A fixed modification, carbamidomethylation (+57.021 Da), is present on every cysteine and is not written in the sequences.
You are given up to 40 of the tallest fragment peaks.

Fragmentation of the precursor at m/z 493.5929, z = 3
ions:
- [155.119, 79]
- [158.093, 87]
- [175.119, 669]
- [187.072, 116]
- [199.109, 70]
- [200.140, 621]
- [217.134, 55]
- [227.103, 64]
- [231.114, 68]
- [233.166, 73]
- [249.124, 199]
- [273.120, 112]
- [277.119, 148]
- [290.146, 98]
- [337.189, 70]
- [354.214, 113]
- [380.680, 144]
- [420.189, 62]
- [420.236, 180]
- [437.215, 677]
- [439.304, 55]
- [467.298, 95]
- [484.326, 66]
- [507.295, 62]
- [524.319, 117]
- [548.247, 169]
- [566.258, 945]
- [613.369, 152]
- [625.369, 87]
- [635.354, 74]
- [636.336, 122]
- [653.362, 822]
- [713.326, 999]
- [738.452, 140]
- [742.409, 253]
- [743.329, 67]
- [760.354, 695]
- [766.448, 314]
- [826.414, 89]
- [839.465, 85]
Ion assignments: {"y1": 175.119, "y2": 290.146, "y3": 437.215, "y4": 566.258, "y5": 713.326, "y6": 826.414, "b1": 155.119, "b3": 354.214, "b4": 467.298, "b5": 524.319, "b6": 653.362, "b7": 766.448, "y1-NH3": 158.093, "y2-NH3": 273.120, "y3-NH3": 420.189, "y4-H2O": 548.247, "b3-NH3": 337.189, "b5-NH3": 507.295, "b6-H2O": 635.354, "b6-NH3": 636.336, "a4": 439.304, "a6": 625.369, "a7": 738.452, "int GE": 187.072, "int FE-CO": 249.124, "int FE": 277.119}
Possible sequences:
* (+26.02)-KAQLGEIFEFDR | 0.90
Modifications: an acetaldehyde adduct on the N-terminus | Theoretical neutral mass: 1477.7565 Da | Error: +0.2 ppm | Explained intensity: 72% | Protein: Photosystem II CP47 reaction center protein (psbB, P37255) | Location: 423-434 | Species: Chlamydomonas reinhardtii | Residues the ladder does not order: A2-Q3

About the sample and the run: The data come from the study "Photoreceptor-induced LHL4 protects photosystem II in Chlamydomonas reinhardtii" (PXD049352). Organism of origin: Chlamydomonas reinhardtii. Digestion enzyme: trypsin. For these measurements the instrument was Orbitrap Exploris 480.